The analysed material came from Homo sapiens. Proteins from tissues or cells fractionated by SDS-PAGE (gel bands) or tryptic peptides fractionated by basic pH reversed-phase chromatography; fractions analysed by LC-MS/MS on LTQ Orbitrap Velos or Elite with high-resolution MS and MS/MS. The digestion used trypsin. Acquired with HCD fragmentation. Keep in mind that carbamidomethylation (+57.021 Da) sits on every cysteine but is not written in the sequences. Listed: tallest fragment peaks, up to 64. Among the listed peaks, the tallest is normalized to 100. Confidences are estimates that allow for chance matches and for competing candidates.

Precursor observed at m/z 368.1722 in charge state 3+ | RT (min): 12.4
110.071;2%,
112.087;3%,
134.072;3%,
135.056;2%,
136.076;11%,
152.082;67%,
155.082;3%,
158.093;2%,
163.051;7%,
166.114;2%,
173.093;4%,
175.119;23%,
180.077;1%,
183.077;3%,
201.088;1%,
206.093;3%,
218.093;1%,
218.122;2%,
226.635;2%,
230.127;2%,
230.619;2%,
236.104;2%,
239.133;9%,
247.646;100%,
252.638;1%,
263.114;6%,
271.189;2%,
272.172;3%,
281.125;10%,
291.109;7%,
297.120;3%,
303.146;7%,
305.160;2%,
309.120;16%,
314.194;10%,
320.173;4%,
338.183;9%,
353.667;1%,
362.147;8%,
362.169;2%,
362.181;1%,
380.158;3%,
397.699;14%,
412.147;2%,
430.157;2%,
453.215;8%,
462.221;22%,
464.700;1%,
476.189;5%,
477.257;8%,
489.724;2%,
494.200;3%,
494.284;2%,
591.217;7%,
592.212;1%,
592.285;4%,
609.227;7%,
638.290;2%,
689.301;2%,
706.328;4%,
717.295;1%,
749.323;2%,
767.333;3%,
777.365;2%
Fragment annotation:
- y3(2+), 247.65
- a1, 152.08
- y1, 175.12
- y7(2+), 462.22
- b2, 309.12
- y6(2+), 397.70
- immonium Y, 136.08
- a2, 281.13
- y2-17, 314.19
- y3-17(2+), 239.13
- y3-17, 477.26
- b3-18, 362.15
- y7-18(2+), 453.22
- b5, 609.23
- b5-18, 591.22
- b2-18, 291.11
- b4-18, 476.19
- internal EA-28, 173.09
- y5-17, 706.33
- y4-17, 592.29
- internal YR, 320.17
- b3, 380.16
- immonium R-17, 112.09
- b4, 494.20
- internal EA-18, 183.08
- y1-17, 158.09
- immonium H, 110.07
- precursor-18(3+), 362.17
- y6-17, 777.37
- y4(2+), 305.16
- y2(2+), 166.11
- y3, 494.28
- internal EAND, 430.16
- y5-17(2+), 353.67
- b7(2+), 464.70
- b1, 180.08
- y5(2+), 362.18
- internal EA, 201.09
ID: [Acetyl]-HEANDYRR
Estimated confidence: near certain
Chemical formula: C45H67N17O16
Monoisotopic mass: 1101.4952 Da
Error: -0.4 ppm
Explained intensity: 84%
Bond coverage: 7 of 7
From protein: Glial fibrillary acidic protein (GFAP, P14136)
Location: 280-287
Stretches of unproven order: none